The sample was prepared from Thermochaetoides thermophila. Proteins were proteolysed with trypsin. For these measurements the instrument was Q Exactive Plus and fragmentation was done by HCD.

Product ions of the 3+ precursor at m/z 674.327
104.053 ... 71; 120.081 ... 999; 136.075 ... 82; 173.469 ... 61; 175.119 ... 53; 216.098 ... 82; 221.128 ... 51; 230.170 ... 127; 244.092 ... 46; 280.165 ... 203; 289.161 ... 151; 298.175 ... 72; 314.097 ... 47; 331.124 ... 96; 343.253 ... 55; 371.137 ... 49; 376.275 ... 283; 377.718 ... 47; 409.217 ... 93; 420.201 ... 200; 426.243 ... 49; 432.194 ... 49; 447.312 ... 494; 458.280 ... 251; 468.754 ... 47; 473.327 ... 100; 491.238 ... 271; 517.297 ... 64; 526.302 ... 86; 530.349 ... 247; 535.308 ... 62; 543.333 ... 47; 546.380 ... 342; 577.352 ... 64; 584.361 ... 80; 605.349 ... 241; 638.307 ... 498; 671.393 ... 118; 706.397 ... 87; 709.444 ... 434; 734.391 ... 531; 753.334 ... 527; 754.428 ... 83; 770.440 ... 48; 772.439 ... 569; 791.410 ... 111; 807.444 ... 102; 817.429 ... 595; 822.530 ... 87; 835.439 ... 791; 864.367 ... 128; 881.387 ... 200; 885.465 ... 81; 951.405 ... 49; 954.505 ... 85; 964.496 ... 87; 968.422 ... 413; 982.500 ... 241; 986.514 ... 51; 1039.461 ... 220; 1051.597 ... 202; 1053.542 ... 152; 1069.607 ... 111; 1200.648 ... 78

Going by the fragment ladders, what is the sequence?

With m/z 674.327 and charge 3+, the precursor has a neutral mass of 2019.959 Da.

y ions: C-terminus first, starting mass water plus a proton (19.018):
y1 175.119: +156.101 = R
y? 289.161: +114.042 = maybe N, or G + G
y? 420.201: +131.040 = M
y? 491.238: +71.037 = A
y? 638.307: +147.069 = F
y? 753.334: +115.027 = D
y? 881.387: +128.053 = Q
y? 968.422: +87.035 = S
y? 1039.461: +71.039 = A
End of the y ladder to MH+: 981.51 = a stretch that the mass alone does not identify

b series, N-terminal end first, starting from the mass of a proton (1.007):
b1 343.253: +342.246 = L/I with the terminal +229.16
b2 458.280: +115.027 = D
b3 605.349: +147.069 = F
b4 734.391: +129.042 = E
b5 835.439: +101.048 = T
b6 982.500: +147.061 = F
b7 1053.542: +71.042 = A

Putting the steps together: [+229.1629]-LDFETFASQDFAM<gap 114.042>R. This is not a full sequence. I and L are not distinguished.

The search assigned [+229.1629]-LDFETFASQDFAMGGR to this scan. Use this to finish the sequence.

114.042 Da is GG, whose residues add up to 114.043.
The whole peptide comes to 2019.956 Da, against 2019.959 measured.

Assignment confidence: 0.99
Explained peaks: 104.053: immonium M; 120.081: immonium F; 175.119: y1; 216.098: internal-SQ; 230.170: cleaved tag; 244.092: internal-QD; 289.161: y3; 331.124: internal-SQD; 343.253: b1; 420.201: y4; 432.194: y8-H2O^2+; 458.280: b2; 491.238: y5; 577.352: a3; 605.349: b3; 638.307: y6; 706.397: a4; 734.391: b4; 753.334: y7; 807.444: a5; 817.429: b5-H2O; 835.439: b5; 864.367: y8-NH3; 881.387: y8; 951.405: y9-NH3; 954.505: a6; 964.496: b6-H2O; 968.422: y9; 982.500: b6; 1039.461: y10; 1053.542: b7
Looks chimeric with: [+229.1629]-LAEQTPLSMLYVAK[+229.1629], charge 3, m/z 674.73; its peaks: 376.275: y1; 447.312: y2; 543.333: b3; 546.380: y3; 671.393: b4; 709.444: y4; 772.439: b5; 822.530: y5; 1069.607: b8; 1200.648: b9